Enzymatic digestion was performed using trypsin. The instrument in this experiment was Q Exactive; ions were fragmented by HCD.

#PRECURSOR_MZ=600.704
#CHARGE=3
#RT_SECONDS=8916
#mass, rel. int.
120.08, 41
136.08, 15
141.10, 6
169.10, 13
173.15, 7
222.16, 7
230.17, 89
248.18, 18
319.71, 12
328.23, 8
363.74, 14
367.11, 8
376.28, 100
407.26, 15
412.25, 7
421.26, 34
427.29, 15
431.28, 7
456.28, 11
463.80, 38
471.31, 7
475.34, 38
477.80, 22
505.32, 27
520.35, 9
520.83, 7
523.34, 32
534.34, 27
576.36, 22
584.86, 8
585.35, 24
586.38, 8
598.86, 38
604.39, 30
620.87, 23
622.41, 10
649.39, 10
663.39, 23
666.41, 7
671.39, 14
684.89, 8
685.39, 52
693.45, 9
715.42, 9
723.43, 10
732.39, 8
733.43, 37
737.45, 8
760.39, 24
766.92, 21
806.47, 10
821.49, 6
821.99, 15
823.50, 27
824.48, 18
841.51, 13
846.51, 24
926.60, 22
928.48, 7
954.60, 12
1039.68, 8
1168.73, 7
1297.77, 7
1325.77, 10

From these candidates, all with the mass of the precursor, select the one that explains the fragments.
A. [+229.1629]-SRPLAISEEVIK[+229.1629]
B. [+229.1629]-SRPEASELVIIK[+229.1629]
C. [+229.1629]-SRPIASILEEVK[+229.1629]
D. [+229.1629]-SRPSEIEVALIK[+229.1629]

Option C. The number of matched b and y ions is 4 for A, 1 for B, 13 for C and 1 for D.

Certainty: confident
Identified fragments: {"y1": 376.28, "intact tag": 230.17, "b9^2+": 598.86, "y2": 475.34, "y4": 733.43, "b6^2+": 421.26, "y3": 604.39, "b6-H2O": 823.50, "b8^2+": 534.34, "y5": 846.51, "b10^2+": 663.39, "b7^2+": 477.80, "a7": 926.60, "b6-NH3": 824.48, "b6": 841.51, "b7": 954.60, "b2-NH3": 456.28, "b10": 1325.77, "y4-H2O": 715.42, "b5-NH3": 737.45, "y3-H2O": 586.38, "b6-H2O^2+": 412.25, "b4-NH3": 666.41, "a10": 1297.77}